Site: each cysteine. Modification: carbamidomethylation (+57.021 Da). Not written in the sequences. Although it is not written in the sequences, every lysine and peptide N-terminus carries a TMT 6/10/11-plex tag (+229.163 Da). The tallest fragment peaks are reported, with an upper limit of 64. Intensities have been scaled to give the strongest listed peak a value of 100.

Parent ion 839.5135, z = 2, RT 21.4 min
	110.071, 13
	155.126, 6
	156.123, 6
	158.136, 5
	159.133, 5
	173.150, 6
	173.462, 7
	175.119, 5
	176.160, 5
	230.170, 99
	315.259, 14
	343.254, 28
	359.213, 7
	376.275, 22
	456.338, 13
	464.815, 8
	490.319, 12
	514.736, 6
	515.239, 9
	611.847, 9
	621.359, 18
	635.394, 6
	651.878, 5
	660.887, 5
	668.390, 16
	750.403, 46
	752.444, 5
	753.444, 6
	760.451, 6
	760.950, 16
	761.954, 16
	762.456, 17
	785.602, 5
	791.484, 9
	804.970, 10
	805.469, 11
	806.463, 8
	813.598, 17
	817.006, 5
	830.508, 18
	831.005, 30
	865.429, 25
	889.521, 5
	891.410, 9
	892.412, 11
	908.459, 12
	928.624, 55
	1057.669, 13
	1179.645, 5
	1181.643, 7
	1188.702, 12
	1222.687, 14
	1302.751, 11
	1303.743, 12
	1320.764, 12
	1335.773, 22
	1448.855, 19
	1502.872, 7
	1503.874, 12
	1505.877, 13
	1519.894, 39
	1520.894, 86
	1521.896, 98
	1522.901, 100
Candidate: ILKDEMNK
Chance of being right: 99%
Formula: C66[13C]12H135N14[15N]3O20S | Share of listed intensity explained: 45% | Bond coverage: 7 of 7 | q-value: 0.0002 | Protein: Outer dense fiber protein 2 (ODF2, Q5BJF6) | Taxon: Homo sapiens
Ions assigned: 230.170 tag ion, 315.259 a1, 343.254 b1, 376.275 y1, 456.338 b2, 464.815 b4(2+), 490.319 y2, 611.847 y6(2+), 621.359 y3, 651.878 b7(2+), 668.390 y7(2+), 750.403 y4, 785.602 a3, 813.598 b3, 830.508 p-18(2+), 831.005 p-17(2+), 865.429 y5, 928.624 b4, 1057.669 b5, 1188.702 b6, 1222.687 y6, 1302.751 b7, 1303.743 b7+i, 1335.773 y7

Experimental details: Organism(s): Homo sapiens. The sample: material: sperm from semen; clinical group: normal. The sample was digested using trypsin. Instrument = Orbitrap Fusion; fragmentation = HCD.